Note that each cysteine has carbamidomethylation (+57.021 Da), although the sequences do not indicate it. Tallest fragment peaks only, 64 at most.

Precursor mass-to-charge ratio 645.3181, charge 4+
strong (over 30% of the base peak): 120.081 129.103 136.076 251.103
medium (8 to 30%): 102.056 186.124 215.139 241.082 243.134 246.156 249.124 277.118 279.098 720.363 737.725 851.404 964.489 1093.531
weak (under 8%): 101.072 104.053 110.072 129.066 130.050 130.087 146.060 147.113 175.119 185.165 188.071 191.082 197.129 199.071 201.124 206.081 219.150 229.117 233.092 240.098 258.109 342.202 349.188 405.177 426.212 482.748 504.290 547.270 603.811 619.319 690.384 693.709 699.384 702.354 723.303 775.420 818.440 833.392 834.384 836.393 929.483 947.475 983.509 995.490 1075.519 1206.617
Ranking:
  DYFEQYGKIEVIEIMTDRGSGK 90%
Modifications: none; Chemical formula: C114H176N28O38S; Monoisotopic mass: 2577.2421 Da; Error: +0.5 ppm; Intensity explained: 75%; Bond coverage: 9 of 21; Measured neutral mass: 2577.243 Da; Order taken from the database: D1-Y2, F3-V11, R18-G21
Labelled peaks:
101.072  imm. Q
102.056  imm. E
104.053  imm. M
120.081  imm. F
129.103  y1-H2O
130.087  y1-NH3
136.076  imm. Y
147.113  y1
186.124  y2-H2O
201.124  int. EV-CO
215.139  int. IE-CO
229.117  int. EV
240.098  int. EQ-H2O
243.134  int. IE
249.124  int. FE-CO
251.103  a2
258.109  int. EQ
277.118  int. FE
279.098  b2
342.202  int. IEV
349.188  int. YGK
405.177  int. FEQ
482.748  y9++
504.290  y5
547.270  y10++
603.811  y11++
619.319  y6
702.354  y7-H2O
720.363  y7
833.392  y8-H2O
834.384  y8-NH3
851.404  y8
964.489  y9
1075.519  y10-H2O
1093.531  y10
1206.617  y11

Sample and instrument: organism=Homo sapiens. Cleaved with trypsin. Fragmentation: HCD.